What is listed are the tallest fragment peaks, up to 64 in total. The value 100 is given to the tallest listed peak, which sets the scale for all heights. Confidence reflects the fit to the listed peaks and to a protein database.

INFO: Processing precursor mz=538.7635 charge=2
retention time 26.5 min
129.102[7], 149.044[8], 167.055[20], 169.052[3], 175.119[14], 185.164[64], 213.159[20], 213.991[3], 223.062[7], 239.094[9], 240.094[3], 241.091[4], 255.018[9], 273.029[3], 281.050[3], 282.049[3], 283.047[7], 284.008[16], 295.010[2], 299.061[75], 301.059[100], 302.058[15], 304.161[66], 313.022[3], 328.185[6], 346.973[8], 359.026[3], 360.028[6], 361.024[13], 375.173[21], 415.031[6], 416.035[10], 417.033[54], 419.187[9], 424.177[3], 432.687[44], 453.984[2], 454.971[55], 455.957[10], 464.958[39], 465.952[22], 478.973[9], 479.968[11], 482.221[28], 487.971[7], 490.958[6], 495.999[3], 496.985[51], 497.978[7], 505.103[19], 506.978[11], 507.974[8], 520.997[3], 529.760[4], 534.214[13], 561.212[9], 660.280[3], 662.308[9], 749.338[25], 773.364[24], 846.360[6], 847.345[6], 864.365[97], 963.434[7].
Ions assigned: {"175.119": "y1", "185.164": "a2", "213.159": "b2", "304.161": "y2", "328.185": "b3", "375.173": "y6 2+", "419.187": "y3", "424.177": "y7-NH3 2+", "432.687": "y7 2+", "482.221": "y8 2+", "529.760": "precursor-H2O 2+", "534.214": "y4", "662.308": "y5", "749.338": "y6", "773.364": "b7", "846.360": "y7-H2O", "847.345": "y7-NH3", "864.365": "y7", "963.434": "y8"}
Suggested sequence: LVDSKDDER
Assignment confidence: 99%
Modified residues: none
Theoretical neutral mass: 1075.5146 Da
Intensity explained: 41%
Protein: Gem-associated protein 2 (GEMIN2, O14893)

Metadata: The sample was taken from Homo sapiens. Fragmentation used: HCD.